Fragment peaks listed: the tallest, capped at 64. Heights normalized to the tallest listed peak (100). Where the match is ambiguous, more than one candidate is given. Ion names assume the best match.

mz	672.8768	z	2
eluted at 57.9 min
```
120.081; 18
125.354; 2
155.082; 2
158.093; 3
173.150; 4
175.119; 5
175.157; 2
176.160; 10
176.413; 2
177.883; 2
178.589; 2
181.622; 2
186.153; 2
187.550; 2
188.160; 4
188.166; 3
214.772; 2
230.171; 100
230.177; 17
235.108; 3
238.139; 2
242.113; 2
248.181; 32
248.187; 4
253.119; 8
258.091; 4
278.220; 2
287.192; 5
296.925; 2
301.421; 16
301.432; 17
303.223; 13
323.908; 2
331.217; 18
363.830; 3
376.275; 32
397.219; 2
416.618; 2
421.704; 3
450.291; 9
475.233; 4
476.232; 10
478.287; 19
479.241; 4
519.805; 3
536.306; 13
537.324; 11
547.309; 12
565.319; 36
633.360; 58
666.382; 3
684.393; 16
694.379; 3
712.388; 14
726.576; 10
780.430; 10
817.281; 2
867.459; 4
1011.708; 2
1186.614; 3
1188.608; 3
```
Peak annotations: cleaved tag = 230.171, y3 = 633.360, b3 = 565.319, y1 = 376.275, b2 = 478.287, Imm-F = 120.081, b1 = 331.217, a4 = 684.393, b4 = 712.388, a1 = 303.223, y2 = 536.306, b3-H2O = 547.309, a3 = 537.324, y4 = 780.430, a2 = 450.291, int. PC[Carbamidomethyl] = 258.091, y5 = 867.459, b4-H2O = 694.379, int. FS = 235.108
ID: [TMT6plex]-TFSFPC[Carbamidomethyl]K[TMT6plex] 0.99
Modified residues: a TMT 6/10/11-plex tag on the N-terminus, carbamidomethylation on C6 and a TMT 6/10/11-plex tag on K7; Formula: C57[13C]8H99N11[15N]2O15S; Calculated mass: 1343.7313 Da; Precursor mass error: +5.7 ppm; Explained intensity: 65%; Measured neutral mass: 1343.739 Da; Peptide ends: one end was not made by the enzyme; Order taken from the database: none

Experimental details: Material from Mus musculus was analysed. Sample details: run type: fraction series; material: hippocampus; time: 12 months of age; extract: RIPA-insoluble fraction (8 M urea, 2% SDS); tmt mix: wild type and N40K transgenic; fraction: 32. The digest was prepared with trypsin. Setup: Q Exactive HF, HCD.